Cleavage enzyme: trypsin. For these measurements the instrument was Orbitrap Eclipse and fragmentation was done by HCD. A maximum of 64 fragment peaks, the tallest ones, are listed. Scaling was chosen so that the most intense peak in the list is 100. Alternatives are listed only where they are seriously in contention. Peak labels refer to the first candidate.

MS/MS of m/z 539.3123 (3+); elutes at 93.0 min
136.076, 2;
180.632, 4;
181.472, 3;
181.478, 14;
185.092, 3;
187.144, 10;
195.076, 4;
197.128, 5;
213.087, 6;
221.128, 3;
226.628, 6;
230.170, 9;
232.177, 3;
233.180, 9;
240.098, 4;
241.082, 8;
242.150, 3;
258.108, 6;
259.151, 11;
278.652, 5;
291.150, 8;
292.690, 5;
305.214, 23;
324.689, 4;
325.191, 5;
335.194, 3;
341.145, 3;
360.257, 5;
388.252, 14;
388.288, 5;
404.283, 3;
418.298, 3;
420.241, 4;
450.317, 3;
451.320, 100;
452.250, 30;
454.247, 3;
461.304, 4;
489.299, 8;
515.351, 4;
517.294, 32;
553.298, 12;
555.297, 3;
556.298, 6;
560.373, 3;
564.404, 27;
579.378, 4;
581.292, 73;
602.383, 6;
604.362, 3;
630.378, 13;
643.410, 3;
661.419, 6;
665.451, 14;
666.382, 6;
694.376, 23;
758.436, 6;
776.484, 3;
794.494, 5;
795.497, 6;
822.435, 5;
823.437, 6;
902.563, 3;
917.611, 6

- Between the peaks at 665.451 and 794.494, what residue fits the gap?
  Taking the difference yields 129.043, in agreement with glutamate (E), residue mass 129.043.

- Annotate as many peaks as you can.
  240.098 -> internal QE-H2O, 242.150 -> internal LQ, 258.108 -> internal QE, 305.214 -> tag ion, 451.320 -> y1, 452.250 -> b1, 517.294 -> b2-CH4SO, 553.298 -> a2, 564.404 -> y2, 581.292 -> b2, 630.378 -> b3-CH4SO, 665.451 -> y3, 666.382 -> a3, 694.376 -> b3, 758.436 -> b4-CH4SO, 776.484 -> y4-H2O, 794.494 -> y4, 822.435 -> b4

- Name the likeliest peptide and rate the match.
  [TMTpro]-M[Oxidation]ELQETIK[TMTpro] 99%

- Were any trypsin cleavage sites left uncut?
  Missed sites: 0.

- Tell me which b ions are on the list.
  b1, b2, b3 and b4.

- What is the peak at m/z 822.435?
  The peak at m/z 822.435 is assigned to b4, which represents the first 4 residues (MELQ), charge 1+.